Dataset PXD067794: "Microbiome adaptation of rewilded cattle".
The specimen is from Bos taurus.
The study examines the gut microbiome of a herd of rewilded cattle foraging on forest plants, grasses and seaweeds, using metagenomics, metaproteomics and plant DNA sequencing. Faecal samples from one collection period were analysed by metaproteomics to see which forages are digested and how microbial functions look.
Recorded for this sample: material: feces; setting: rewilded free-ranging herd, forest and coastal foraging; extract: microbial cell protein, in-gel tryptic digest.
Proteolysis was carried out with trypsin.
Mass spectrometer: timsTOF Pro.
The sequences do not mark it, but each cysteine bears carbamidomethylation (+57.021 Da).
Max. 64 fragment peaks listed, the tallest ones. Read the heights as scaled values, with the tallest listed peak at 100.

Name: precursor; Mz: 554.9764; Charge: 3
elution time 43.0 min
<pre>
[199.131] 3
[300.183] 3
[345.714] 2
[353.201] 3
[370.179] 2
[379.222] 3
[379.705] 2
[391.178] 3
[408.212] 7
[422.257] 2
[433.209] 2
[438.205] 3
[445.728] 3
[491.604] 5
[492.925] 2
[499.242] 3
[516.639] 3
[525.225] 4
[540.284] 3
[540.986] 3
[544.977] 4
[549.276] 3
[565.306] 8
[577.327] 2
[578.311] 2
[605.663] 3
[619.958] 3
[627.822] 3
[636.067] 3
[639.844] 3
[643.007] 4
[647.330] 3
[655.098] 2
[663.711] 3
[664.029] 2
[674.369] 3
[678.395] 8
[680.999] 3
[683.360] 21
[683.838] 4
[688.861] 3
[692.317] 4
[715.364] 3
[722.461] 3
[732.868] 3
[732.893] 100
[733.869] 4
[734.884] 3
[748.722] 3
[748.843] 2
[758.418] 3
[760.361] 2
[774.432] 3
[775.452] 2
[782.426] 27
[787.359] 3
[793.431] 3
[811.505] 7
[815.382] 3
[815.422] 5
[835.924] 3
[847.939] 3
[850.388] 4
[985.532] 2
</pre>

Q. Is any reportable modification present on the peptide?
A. None.

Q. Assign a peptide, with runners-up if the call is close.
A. VVVSRSEIDLYNIR 0.99

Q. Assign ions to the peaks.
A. 565.31 y4, 639.84 y10++, 678.40 y5, 683.36 y11++, 732.89 y12++, 782.43 y13++, 985.53 b9